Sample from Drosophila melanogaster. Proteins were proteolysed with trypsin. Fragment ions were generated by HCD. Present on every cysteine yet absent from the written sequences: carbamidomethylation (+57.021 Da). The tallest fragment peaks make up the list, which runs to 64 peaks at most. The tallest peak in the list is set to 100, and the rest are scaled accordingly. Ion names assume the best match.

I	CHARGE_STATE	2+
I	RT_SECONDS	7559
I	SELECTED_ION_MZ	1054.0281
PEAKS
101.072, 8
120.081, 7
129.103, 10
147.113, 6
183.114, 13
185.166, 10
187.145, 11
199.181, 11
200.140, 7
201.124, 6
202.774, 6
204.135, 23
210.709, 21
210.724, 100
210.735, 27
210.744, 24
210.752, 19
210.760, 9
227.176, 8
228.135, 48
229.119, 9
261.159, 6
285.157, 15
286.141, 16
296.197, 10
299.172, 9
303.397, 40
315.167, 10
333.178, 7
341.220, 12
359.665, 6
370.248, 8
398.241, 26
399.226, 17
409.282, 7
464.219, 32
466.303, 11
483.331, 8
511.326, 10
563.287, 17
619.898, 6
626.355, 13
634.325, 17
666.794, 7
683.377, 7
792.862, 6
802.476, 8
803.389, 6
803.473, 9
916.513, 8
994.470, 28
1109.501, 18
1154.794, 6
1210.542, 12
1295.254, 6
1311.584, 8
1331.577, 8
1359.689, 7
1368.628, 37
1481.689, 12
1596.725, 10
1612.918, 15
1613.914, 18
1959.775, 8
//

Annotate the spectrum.
147.11: y1; 204.14: y2; 333.18: y3; 464.22: y4; 563.29: y5; 634.33: y6; 994.47: y9; 1109.50: y10; 1210.54: y11; 1368.63: y13; 1481.69: y14; 1596.73: y15; 228.14: b3; 341.22: b4; 398.24: b5; 511.33: b6; 626.36: b7; 129.10: y1-H2O; 315.17: y3-H2O; 101.07: a2; 200.14: a3; 370.25: a5; 483.33: a6; 286.14: int GID; 399.23: int IGID

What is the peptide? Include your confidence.
GAVIGIDLGTTN(+0.98)SCLAVMEGK
ID confidence: 0.99
Runners-up: none in contention

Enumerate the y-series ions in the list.
y1, y2, y3, y4, y5, y6, y9, y10, y11, y13, y14 and y15.

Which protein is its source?
Heat shock 70 kDa protein cognate 5 (Hsc70-5, P29845), residues 52 to 72.